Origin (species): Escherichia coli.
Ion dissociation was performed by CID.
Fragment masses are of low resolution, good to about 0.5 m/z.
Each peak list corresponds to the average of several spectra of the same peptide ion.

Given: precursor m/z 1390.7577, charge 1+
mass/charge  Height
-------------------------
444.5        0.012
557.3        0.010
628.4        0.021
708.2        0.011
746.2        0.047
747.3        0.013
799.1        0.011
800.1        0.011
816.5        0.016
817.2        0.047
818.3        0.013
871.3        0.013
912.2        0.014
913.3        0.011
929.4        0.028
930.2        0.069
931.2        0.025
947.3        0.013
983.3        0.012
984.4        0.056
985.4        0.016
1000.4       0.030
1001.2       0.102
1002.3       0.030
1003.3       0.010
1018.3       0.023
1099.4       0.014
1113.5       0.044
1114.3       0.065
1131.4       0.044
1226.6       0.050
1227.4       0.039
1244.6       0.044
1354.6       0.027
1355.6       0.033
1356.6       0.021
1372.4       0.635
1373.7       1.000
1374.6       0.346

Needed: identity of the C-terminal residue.
K = lysine.

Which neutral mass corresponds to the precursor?
1389.750 Da. Working: subtract the proton mass 1.00728 from the m/z, then multiply by 1.

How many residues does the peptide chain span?
Length: 12 residues.

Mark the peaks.
mz,ion
984.4,y9
1000.4,b9-H2O
1001.2,b9-NH3
1113.5,b10-H2O
1226.6,b11-H2O
1372.4,prec-H2O
1373.7,prec-NH3
985.4,y9 13C
1002.3,b9-NH3 13C
1227.4,b11-H2O 13C

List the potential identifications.
#1 QYDINEAIALLK (confidence 0.99)

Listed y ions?
y9.

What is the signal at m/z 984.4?
For m/z 984.4, the assignment is y9: the last 9 residues (INEAIALLK), charge 1+.

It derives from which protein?
Large ribosomal subunit protein uL1 (rplA, P0A7L0), residues 20 to 31.